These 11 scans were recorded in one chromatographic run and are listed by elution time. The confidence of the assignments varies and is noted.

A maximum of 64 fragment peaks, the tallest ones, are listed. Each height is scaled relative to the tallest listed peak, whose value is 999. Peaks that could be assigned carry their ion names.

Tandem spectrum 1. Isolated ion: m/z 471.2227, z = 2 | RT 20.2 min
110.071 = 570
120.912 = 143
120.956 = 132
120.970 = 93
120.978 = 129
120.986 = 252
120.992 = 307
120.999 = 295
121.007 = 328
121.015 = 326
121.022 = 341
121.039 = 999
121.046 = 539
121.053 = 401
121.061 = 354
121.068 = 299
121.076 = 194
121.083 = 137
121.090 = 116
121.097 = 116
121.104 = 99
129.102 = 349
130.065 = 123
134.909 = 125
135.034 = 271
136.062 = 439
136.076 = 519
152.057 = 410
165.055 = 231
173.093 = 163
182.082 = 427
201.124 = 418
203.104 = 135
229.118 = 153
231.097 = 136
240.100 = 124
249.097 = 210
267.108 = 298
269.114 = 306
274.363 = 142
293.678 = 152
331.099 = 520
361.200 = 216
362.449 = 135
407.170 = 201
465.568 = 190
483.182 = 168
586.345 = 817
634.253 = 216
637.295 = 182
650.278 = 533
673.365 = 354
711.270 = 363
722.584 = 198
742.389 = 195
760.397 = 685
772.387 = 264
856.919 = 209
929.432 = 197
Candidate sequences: unknown

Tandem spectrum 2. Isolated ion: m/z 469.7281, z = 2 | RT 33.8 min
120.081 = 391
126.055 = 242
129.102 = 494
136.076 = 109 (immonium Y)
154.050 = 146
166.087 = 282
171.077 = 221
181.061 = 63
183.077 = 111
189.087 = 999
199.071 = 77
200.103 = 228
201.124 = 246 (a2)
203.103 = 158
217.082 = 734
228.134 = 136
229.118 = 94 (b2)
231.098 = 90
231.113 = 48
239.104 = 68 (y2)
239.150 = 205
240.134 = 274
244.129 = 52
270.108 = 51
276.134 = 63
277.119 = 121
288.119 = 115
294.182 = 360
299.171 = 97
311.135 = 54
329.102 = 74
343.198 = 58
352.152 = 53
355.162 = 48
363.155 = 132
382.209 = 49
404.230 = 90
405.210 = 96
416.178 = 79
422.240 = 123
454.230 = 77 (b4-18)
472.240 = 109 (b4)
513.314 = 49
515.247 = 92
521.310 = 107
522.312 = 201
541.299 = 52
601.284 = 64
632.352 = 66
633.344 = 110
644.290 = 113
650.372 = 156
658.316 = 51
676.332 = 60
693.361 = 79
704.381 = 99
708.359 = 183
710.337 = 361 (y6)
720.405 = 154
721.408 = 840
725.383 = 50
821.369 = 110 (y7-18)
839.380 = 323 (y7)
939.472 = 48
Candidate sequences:
- VEDKVEGY [0.75]
Apparently also in the isolation window: SEAQVQKF/2 at m/z 468.74, with y1 = 166.087, b2 = 217.082, b3 = 288.119, y2 = 294.182, b4 = 416.178, y3 = 422.240, b5 = 515.247, y4 = 521.310, y6 = 720.405

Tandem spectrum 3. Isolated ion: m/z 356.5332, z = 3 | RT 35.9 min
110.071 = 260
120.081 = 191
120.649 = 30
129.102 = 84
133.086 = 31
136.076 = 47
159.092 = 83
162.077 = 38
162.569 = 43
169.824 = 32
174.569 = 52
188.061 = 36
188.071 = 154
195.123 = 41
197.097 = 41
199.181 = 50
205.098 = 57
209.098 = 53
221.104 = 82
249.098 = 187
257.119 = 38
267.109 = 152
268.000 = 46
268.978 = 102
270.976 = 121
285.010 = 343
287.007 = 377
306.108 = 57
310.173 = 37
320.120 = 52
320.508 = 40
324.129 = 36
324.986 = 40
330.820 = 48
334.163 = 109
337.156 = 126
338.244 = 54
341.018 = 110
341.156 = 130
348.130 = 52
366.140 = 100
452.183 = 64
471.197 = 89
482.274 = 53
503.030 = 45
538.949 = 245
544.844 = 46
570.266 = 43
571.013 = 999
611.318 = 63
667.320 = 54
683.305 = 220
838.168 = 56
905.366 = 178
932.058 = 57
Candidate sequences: not identified

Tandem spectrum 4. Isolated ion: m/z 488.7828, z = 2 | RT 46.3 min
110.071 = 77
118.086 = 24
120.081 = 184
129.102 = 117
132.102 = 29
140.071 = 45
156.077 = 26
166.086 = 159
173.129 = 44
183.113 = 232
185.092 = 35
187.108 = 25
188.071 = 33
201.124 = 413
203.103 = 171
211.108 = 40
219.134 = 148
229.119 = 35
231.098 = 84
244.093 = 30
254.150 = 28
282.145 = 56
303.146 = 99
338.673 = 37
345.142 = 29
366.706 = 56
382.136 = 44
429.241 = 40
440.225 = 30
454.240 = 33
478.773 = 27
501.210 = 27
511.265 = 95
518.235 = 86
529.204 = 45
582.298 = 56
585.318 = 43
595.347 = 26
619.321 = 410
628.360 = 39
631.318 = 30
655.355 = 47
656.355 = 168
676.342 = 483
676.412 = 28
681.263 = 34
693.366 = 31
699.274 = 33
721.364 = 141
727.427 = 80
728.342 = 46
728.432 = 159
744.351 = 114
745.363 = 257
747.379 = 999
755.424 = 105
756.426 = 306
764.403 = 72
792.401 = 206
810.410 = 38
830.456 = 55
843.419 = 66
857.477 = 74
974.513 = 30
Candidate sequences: not identified

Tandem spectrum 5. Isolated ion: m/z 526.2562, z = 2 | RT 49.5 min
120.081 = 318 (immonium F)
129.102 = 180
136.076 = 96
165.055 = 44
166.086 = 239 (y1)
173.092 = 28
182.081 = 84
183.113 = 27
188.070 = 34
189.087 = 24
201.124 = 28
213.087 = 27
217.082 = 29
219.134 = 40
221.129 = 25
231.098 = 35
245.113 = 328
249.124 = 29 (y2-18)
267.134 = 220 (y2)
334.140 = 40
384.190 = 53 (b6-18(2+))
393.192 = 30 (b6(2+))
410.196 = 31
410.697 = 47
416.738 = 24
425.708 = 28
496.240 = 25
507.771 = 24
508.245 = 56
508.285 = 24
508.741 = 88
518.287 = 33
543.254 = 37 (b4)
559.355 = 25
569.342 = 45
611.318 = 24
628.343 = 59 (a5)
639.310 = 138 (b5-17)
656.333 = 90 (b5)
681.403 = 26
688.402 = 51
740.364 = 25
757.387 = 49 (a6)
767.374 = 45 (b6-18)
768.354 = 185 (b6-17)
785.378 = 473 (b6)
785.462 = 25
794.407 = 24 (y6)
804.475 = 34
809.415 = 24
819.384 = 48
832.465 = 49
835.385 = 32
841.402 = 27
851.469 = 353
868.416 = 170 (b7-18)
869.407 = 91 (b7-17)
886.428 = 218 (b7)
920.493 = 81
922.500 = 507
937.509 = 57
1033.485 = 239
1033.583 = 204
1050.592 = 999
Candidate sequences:
- QEREIETF [0.95]
Molecular formula: C45H70N12O17
Cleavages seen: 5 of 7
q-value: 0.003
Order not fixed by the main ion series: Q1-E2, R3-E4
Apparently also in the isolation window: KAYERALSI/2 at m/z 525.80, with y2 = 219.134, y5 = 559.355, y6 = 688.402, b7 = 832.465, y7 = 851.469, y8 = 922.500

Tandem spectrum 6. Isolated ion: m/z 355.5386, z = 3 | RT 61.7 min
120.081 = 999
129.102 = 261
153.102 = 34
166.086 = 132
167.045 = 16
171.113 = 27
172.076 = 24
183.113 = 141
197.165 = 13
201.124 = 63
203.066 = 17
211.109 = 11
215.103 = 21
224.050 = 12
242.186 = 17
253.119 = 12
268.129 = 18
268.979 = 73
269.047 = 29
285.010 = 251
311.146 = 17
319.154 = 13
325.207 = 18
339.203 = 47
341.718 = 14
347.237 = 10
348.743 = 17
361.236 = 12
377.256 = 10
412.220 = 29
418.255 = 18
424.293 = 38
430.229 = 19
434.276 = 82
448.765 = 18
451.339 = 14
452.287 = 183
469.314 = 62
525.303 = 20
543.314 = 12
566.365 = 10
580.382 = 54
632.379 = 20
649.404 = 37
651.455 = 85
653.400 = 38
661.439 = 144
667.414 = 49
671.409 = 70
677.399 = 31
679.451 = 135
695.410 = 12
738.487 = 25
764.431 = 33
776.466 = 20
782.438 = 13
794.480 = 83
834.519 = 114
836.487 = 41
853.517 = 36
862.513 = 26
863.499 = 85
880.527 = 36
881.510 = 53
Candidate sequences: none found

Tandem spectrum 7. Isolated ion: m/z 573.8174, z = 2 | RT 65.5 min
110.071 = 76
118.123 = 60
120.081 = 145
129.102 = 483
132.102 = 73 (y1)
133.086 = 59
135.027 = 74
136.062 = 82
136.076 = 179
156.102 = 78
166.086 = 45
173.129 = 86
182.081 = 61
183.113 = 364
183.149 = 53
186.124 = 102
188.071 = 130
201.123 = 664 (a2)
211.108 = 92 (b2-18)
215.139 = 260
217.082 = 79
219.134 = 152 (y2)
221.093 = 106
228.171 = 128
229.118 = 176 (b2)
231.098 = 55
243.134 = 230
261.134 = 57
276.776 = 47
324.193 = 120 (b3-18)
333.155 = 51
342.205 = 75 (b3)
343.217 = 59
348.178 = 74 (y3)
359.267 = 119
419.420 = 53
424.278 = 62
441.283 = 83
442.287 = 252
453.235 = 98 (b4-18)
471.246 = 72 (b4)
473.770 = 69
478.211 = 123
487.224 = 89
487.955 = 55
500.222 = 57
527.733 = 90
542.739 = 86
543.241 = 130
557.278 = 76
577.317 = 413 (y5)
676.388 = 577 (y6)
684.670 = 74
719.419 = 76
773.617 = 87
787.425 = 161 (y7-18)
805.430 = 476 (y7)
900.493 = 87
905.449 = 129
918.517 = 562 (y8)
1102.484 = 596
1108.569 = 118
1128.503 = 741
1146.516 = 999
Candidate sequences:
- EVLEVKTESL [0.99]
Molecular formula: C50H87N11O19
Cleavages seen: 7 of 9
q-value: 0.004
Order not fixed by the main ion series: E1-V2, K6-T7

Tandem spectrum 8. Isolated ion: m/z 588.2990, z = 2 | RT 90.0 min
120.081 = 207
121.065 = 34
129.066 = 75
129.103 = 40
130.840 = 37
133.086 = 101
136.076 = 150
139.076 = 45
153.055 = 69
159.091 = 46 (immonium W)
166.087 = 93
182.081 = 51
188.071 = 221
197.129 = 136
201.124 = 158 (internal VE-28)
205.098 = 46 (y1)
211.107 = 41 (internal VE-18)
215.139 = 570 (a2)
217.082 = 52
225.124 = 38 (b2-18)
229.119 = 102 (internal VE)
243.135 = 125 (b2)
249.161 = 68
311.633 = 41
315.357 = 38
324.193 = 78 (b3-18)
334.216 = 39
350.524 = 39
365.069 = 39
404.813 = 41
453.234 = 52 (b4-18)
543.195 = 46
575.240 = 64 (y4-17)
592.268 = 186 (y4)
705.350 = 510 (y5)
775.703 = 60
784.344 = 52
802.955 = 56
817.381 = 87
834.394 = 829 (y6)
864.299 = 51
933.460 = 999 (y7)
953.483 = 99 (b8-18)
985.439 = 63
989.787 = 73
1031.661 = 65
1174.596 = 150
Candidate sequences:
- EIVELRQCW [0.98]
Molecular formula: C52H82N14O15S
Cleavages seen: 5 of 8
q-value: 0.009
Order not fixed by the main ion series: E1-I2, R6-C8

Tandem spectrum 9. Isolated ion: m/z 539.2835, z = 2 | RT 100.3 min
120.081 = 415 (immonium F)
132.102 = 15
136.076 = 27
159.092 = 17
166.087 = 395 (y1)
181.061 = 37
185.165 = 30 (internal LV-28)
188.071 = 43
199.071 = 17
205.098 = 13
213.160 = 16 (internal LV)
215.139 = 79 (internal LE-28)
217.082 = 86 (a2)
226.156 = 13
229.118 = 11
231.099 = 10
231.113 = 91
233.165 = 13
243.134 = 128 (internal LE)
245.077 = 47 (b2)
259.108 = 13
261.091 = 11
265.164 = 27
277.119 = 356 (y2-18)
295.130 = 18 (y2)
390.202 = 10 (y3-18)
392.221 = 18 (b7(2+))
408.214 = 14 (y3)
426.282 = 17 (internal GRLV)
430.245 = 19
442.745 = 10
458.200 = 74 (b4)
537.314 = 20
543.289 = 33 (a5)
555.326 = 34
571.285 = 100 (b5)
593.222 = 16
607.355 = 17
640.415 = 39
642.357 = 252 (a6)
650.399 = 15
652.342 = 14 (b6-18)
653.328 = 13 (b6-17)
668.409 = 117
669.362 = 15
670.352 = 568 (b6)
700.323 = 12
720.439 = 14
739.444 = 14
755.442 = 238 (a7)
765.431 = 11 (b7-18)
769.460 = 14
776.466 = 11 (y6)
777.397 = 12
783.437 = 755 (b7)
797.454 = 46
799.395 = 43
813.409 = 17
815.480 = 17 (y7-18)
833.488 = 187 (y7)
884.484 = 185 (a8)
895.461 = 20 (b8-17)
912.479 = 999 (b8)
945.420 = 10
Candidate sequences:
- DEGRLVLEF [0.85]
- EDGRLVIEF [0.05]
The fragments do not clearly separate these candidates.
Molecular formula: C48H76N12O16
Cleavages seen: 7 of 8
Order not fixed by the main ion series: D1-E2

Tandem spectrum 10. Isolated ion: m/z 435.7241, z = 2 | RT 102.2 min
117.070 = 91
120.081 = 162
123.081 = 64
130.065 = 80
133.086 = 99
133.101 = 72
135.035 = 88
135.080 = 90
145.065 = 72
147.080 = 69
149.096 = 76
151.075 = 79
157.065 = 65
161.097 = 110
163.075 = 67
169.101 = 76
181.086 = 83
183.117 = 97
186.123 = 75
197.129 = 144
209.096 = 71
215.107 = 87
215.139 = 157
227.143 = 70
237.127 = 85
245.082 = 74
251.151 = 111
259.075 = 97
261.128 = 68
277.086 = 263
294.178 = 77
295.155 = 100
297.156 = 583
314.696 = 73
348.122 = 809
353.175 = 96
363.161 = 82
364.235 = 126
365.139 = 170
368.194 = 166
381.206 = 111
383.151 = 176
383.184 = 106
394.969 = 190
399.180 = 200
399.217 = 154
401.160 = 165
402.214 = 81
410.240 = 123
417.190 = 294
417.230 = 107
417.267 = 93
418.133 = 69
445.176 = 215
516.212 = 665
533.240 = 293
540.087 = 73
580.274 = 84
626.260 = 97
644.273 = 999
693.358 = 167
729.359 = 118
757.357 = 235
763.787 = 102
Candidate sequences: unassigned

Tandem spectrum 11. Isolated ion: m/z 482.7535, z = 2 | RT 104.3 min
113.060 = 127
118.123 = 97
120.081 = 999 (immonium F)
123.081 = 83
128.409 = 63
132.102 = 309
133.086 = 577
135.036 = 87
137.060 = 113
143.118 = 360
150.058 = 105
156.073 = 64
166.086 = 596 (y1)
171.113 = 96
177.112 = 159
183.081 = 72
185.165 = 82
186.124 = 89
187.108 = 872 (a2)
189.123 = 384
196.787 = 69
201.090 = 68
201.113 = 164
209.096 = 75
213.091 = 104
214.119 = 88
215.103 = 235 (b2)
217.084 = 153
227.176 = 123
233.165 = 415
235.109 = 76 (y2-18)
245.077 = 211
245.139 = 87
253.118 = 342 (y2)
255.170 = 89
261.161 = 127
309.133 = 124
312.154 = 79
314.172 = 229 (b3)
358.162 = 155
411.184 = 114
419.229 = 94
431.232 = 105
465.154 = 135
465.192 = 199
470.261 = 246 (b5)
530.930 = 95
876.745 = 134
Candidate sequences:
- DVVVGLESF [0.85]
Molecular formula: C44H69N9O15
Cleavages seen: 5 of 8
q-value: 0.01
Order not fixed by the main ion series: D1-V2, V4-G5, L6-E7

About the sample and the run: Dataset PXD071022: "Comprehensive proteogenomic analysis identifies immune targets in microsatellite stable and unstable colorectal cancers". Organism(s): Homo sapiens. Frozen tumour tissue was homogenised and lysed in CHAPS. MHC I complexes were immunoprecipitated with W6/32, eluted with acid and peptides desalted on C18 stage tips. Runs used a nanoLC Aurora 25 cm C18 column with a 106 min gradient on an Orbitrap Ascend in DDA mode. The sample: material: primary tumor tissue (large intestine); clinical group: colorectal adenocarcinoma; extract: HLA class I peptides (W6/32 immunoprecipitation). No protease digestion was performed before the peptides were measured. Analysis was carried out on Orbitrap Ascend.